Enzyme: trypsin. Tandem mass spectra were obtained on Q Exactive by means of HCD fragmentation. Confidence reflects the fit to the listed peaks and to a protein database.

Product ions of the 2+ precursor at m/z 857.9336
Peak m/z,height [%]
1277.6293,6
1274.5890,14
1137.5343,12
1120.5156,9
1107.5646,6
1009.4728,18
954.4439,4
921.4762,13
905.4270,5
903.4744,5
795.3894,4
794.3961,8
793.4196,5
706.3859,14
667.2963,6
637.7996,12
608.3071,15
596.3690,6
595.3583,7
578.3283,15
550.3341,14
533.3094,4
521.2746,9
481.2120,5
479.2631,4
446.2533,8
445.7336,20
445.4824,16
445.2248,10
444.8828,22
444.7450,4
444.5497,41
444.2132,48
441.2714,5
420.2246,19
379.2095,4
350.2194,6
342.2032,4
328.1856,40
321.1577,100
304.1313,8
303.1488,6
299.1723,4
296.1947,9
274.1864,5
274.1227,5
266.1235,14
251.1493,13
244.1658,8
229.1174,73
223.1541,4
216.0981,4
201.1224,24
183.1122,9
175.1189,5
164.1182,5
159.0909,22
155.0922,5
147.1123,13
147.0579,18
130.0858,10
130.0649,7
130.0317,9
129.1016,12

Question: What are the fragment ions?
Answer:
147.1123: y1 +K
321.1577: y2 +C(pam)
420.2246: y3 +V
521.2746: y4 +T
608.3071: y5 +S
1009.4728: y8 +SQW
1137.5343: y9 +Q
1274.5890: y10 +H
637.7996: y10++
229.1174: b2 +VE
328.1856: b3 +V
441.2714: b4 +L
578.3283: b5 +H
706.3859: b6 +Q
793.4196: b7 +S
921.4762: b8 +Q
1107.5646: b9 +W
129.1016: y1-H2O
130.0858: y1-NH3
303.1488: y2-H2O
304.1313: y2-NH3
1120.5156: y9-NH3
903.4744: b8-H2O
1277.6293: b11-H2O
201.1224: a2
550.3341: a5
216.0981: int(QS)
223.1541: int(LH-CO)
251.1493: int(LH)
266.1235: int(HQ)
274.1227: int(VC(pam))
342.2032: int(EVL)
350.2194: int(VLH)
379.2095: int(LHQ)
479.2631: int(EVLH)
481.2120: int(HQSQ)
159.0909: Imm-W

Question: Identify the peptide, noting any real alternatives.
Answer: VEVLHQSQWSTVC(pam)K, good, 90%

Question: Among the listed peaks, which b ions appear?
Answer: b2, b3, b4, b5, b6, b7, b8 and b9.

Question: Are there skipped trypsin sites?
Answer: None were missed.

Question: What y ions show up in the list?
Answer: y1, y2, y3, y4, y5, y8, y9 and y10.

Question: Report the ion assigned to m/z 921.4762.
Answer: Ion: b8. m/z: 921.4762. Corresponds to the first 8 residues (VEVLHQSQ), charge 1+.